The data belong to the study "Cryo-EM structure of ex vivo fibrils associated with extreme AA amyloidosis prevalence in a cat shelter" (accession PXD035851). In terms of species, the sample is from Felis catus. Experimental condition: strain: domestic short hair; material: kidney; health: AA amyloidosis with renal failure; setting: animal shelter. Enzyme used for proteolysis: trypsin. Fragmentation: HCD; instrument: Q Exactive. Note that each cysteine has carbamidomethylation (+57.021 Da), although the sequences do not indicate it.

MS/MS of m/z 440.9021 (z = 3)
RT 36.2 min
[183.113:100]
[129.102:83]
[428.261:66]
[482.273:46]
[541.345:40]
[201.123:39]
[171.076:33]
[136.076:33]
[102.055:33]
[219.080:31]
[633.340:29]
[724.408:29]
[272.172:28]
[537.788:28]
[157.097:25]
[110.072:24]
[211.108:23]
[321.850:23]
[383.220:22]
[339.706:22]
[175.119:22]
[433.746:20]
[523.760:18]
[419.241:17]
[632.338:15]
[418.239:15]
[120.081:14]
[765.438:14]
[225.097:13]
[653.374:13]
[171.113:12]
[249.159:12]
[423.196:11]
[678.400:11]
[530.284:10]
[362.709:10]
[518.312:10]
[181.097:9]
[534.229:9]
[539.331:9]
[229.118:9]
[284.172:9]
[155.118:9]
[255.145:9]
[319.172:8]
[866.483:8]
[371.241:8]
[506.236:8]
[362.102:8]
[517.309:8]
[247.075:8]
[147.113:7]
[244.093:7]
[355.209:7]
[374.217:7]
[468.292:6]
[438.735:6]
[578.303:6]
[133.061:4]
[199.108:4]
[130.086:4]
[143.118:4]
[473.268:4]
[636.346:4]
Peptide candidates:
#1 EVEPTSHLGVPR (confidence 0.99)
Modified residues: none | Elemental formula: C57H93N17O19 | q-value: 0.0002 | Protein match: Long-chain-fatty-acid--CoA ligase ACSBG1 (ACSBG1, A0ABI7Z3X1) | Location: 434-445
Peak assignments: a1 = 102.06; immonium H = 110.07; int(GV-CO) = 129.10; int(LG-CO) = 143.12; int(GV) = 157.10; int(LG) = 171.11; y1 = 175.12; int(PT-H2O) = 181.10; int(PT) = 199.11; a2 = 201.12; b2-H2O = 211.11; int(SH) = 225.10; b2 = 229.12; y2-NH3 = 255.15; y2 = 272.17; y9+++ = 321.85; y6++ = 339.71; y3 = 371.24; y7-H2O++ = 374.22; y7++ = 383.22; int(PTSH) = 423.20; y4 = 428.26; y8++ = 433.75; y9-H2O++ = 473.27; y9++ = 482.27; y10-H2O++ = 537.79; y5 = 541.35; y6 = 678.40; y7 = 765.44; y8 = 866.48